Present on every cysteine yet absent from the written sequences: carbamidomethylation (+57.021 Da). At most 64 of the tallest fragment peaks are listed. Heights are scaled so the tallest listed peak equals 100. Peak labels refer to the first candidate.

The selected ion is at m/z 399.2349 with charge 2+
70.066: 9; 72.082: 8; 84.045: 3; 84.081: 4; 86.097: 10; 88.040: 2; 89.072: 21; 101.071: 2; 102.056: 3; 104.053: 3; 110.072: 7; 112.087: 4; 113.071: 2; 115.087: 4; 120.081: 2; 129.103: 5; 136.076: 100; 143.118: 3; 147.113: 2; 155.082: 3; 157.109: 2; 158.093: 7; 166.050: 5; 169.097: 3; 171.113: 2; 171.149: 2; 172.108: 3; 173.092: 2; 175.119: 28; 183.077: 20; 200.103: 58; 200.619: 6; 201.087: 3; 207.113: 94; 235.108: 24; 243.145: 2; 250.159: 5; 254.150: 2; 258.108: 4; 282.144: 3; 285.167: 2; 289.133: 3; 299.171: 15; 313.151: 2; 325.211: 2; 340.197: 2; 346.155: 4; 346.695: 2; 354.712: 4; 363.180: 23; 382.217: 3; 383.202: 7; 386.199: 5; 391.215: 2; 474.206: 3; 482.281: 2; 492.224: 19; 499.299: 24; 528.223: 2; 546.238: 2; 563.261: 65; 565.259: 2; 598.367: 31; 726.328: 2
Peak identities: y1 (175.119) | y4^2 (200.619) | y5 (499.299) | y6 (598.367) | b2 (200.103) | b3 (299.171) | y1-H2O (157.109) | y1-NH3 (158.093) | y3-H2O (285.167) | y4-H2O (382.217) | y4-NH3 (383.202) | b2-NH3 (183.077) | b3-NH3 (282.144) | a2 (172.108) | imm(P) (70.066) | imm(V) (72.082) | imm(Q-NH3) (84.045) | imm(Q) (101.071) | imm(R-NH3) (112.087)
Putative peptide: AQVVPAGR
Posterior probability: 99%
Theoretical neutral mass: 796.4555 Da | Precursor mass error: -0.4 ppm | Explained intensity: 34% | Cleavages seen: 4 of 7 | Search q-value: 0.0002 | Order taken from the database: A1-Q2, P5-G7
Probably co-isolated: AYAEGMR, charge 2, m/z 399.18; its peaks: b2 (235.108) | y3 (363.180) | y4 (492.224) | y5 (563.261) | y6 (726.328)

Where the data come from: Source species: Frankia alni ACN14a. Sample details: strain: ACN14a. The proteins had been digested by trypsin. Acquired on Q Exactive.